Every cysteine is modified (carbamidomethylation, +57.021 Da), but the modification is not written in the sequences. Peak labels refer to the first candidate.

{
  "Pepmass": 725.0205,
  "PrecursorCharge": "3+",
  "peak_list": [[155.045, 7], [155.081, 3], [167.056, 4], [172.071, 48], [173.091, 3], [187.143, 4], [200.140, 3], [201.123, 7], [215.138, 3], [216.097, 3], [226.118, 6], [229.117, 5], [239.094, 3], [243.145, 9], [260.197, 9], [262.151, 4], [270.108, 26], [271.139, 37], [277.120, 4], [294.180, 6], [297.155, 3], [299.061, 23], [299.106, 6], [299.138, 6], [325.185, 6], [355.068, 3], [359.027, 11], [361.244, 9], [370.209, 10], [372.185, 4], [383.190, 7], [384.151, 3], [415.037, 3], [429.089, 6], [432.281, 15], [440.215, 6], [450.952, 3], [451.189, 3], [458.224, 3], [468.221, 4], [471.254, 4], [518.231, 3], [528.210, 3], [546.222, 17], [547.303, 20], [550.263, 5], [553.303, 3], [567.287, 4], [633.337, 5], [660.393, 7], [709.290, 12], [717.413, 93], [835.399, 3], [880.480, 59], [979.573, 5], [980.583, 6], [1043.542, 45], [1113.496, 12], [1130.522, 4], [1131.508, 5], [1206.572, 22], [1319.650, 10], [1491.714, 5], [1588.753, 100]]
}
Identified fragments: 1588.75 (y(14)+), 717.41 (y(7)+), 880.48 (y(8)+), 172.07 (b(2)+), 1043.54 (y(9)+), 271.14 (b(3)+), 270.11 (int. PGD), 1206.57 (y(10)+), 547.30 (y(5)+), 546.22 (int. PGDLM[Dioxidation]), 432.28 (y(4)+), 1113.50 (b(11)-NH3+), 709.29 (int. PGDLM[Dioxidation]Y), 370.21 (b(4)+), 1319.65 (y(11)+), 260.20 (y(2)+), 361.24 (y(3)+), 243.15 (a(3)+), 155.05 (b(2)-NH3+), 660.39 (y(6)+), 383.19 (int. PGDL), 201.12 (int. VT), 1491.71 (y(13)+), 229.12 (int. DL), 187.14 (int. TI-CO), 567.29 (b(6)-H2O+), 471.25 (b(5)+), 277.12 (int. LM[Dioxidation]), 1130.52 (b(11)+), 384.15 (int. NPGD), 173.09 (int. AT), 155.08 (int. PG), 215.14 (int. TI), 216.10 (int. TN)
Putative IDs:
#1 GNVVTNPGDLM[Dioxidation]YYGIDATIK (highly likely)
Modifications: dioxidation on M11 | Error: -0.6 ppm | Explained intensity: 80% | From protein: Thrombospondin type 3 repeat-containing protein (SAMN05444388_109118, A0A1M5S404) | Position in protein: 111-130 | Species: Flavobacterium johnsoniae | Precursor neutral mass: 2172.040 Da

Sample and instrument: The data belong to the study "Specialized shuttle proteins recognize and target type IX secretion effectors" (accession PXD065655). Material from Flavobacterium johnsoniae was analysed. The sample: strain: CJ1827 (streptomycin-resistant derivative of ATCC 17061); material: cell lysate; medium: Casitone Yeast Extract (CYE); extract: anti-GFP co-immunoprecipitation after DSSO cross-linking. Enzyme: trypsin. Tandem mass spectra were obtained on Q Exactive Plus. Where isotope peaks gave a fragment's charge, it was converted to its singly charged m/z.